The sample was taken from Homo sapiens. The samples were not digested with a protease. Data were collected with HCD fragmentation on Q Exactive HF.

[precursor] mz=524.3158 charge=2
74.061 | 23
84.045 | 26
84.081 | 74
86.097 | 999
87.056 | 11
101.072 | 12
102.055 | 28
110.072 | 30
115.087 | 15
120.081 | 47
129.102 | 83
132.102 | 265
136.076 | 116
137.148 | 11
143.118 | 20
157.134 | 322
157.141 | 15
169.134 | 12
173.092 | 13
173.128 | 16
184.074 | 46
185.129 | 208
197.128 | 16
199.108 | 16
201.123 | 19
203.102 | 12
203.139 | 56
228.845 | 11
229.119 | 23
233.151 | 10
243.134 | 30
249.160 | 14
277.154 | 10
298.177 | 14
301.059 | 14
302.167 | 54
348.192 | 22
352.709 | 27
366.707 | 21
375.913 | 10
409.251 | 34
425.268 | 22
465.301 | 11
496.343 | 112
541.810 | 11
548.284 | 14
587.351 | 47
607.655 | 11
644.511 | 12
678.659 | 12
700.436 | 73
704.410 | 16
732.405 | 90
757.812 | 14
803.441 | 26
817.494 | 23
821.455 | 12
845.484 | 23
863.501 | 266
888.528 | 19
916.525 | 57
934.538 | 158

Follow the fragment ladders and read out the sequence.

Precursor m/z = 524.3158, charge = 2+, neutral mass = 1046.617 Da.

In the y series, reading runs from the C-terminus and begins at water plus a proton (19.018):
y1 132.102: +113.084 = L/I
y2 203.139: +71.037 = A
y? 587.351: +384.212 = unidentified residues
y? 700.436: +113.085 = L/I
y? 863.501: +163.065 = Y
y? 934.538: +71.037 = A
Delta (MH+ - last y): 113.09 = L/I

From a start of one proton (1.007), the b ions read from the N-terminal end:
b2 185.129: +184.122 = a gap that may be A + L/I (this step gives no order)
b3 348.192: +163.063 = Y
b? 732.405: +384.213 = unidentified residues
b? 845.484: +113.079 = L/I
b? 916.525: +71.041 = A
Taking water and the last b ion from MH+ leaves 113.09 = L/I

Across the two ladders, b 732.405 to the complement of y 587.351: 271.12 = a gap that may be D + R (this step gives no order)

From these steps alone: LAYL<271.12>LAL. Each L may be isoleucine.

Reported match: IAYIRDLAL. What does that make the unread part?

271.12: RD, 271.128 by calculation
Whole peptide: calculated 1046.612 Da, measured 1046.617.

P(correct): 99%
Assigned peaks:
- 132.102: y1
- 203.139: y2
- 587.351: y5
- 700.436: y6
- 863.501: y7
- 934.538: y8
- 185.129: b2
- 348.192: b3
- 732.405: b6
- 366.707: b6++
- 845.484: b7
- 916.525: b8
- 157.134: a2
- 704.410: a6
- 817.494: a7
- 888.528: a8
- 201.123: internal-DL-CO
- 229.119: internal-DL
- 249.160: internal-YI-CO
- 277.154: internal-YI
- 548.284: internal-YIRD
- 86.097: imm L/I
- 136.076: imm Y